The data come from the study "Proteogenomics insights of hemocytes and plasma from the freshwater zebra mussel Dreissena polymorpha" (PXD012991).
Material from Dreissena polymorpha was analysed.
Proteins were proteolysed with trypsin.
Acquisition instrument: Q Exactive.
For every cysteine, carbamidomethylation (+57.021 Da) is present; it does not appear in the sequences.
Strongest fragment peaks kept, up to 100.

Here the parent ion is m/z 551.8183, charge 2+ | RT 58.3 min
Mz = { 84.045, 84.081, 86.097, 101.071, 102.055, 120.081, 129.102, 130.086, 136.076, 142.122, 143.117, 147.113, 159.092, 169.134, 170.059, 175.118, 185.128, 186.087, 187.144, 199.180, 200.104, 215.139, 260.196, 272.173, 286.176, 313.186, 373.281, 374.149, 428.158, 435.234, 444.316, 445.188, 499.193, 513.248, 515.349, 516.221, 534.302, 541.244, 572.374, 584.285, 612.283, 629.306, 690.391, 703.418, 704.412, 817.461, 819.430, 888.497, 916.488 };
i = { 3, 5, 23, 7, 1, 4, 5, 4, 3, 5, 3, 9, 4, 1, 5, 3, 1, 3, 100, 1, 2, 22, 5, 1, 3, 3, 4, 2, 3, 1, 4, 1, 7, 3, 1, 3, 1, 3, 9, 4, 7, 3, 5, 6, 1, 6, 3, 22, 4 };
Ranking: {"TIANMGAALIK": "99%"}
Formula: C48H87N13O14S
Calculated monoisotopic mass: 1101.6216 Da
Share of listed intensity explained: 73%
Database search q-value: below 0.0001
Source protein: Vitellogenin domain-containing protein (DPMN_192633, A0A9D4BFA6)
Location: 517-527
Organism: Dreissena polymorpha
Measured neutral mass: 1101.622 Da
Interpreted peaks: 147.113 (y1) | 260.196 (y2) | 373.281 (y3) | 444.316 (y4) | 515.349 (y5) | 572.374 (y6) | 703.418 (y7) | 817.461 (y8) | 888.497 (y9) | 215.139 (b2) | 286.176 (b3) | 129.102 (y1-H2O) | 130.086 (y1-NH3) | 513.248 (b5-H2O) | 187.144 (a2) | 185.128 (internal IA) | 186.087 (internal AN) | 200.104 (internal GAA) | 313.186 (internal GAAL) | 374.149 (internal ANMG) | 84.081 (imm(K-NH3)) | 86.097 (imm(L/I))
Probably co-isolated: WPEGVVPYR/2 at m/z 551.79, with 175.118 (y1) | 435.234 (y3) | 534.302 (y4) | 690.391 (y6) | 819.430 (y7) | 916.488 (y8)